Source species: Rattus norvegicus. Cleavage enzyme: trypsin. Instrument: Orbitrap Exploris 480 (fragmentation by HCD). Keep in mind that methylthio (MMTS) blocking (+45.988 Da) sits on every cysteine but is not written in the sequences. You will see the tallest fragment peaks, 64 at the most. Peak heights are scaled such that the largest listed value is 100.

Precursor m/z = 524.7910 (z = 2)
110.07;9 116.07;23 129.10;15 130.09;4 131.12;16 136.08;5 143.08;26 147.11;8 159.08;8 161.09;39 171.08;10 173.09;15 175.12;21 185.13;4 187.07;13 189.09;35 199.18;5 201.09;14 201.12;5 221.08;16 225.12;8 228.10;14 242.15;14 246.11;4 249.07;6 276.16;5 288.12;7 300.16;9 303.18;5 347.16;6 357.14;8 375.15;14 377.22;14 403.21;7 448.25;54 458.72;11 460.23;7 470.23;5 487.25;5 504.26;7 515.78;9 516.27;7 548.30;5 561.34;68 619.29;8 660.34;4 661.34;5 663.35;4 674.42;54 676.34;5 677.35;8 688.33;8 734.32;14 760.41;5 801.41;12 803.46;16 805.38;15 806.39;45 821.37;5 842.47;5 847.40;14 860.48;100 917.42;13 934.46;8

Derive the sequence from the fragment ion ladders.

Precursor neutral mass is 1047.567 Da (m/z 524.7910, charge state 2+).

y series, read from the C-terminus, beginning at water plus a proton (19.018):
y1 175.12: +156.10 = R
y2 276.16: +101.04 = T
y3 377.22: +101.06 = T
y4 448.25: +71.03 = A
y5 561.34: +113.09 = L/I
y6 674.42: +113.08 = L/I
y7 803.46: +129.04 = E
y8 860.48: +57.02 = G
From: last y ion; to: whole peptide (MH+); difference: 188.09 = a gap that could be S + T

b series, reading in from the N-terminus, initial value a proton (1.007):
b2 189.09: +188.08 = a gap that could be S + T
b3 246.11: +57.02 = G
b4 375.15: +129.04 = E

These singly charged ions give only part of the sequence: [188.08 Da]GELLATTR. L is written for L/I.

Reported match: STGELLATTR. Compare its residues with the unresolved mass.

188.08 = ST (calculated 188.080)
The peptide's calculated mass is 1047.556 Da.

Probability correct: 90%
Explained peaks:
159.08 int TG
161.09 a2
171.08 b2-H2O
173.09 int AT
175.12 y1
185.13 int LA
187.07 int GE
189.09 b2
228.10 b3-H2O
246.11 b3
276.16 y2
288.12 int TGE
300.16 int GEL
347.16 a4
357.14 b4-H2O
375.15 b4
377.22 y3
448.25 y4
470.23 b5-H2O
515.78 parent-H2O++
516.27 parent-NH3++
561.34 y5
674.42 y6
803.46 y7
842.47 y8-H2O
860.48 y8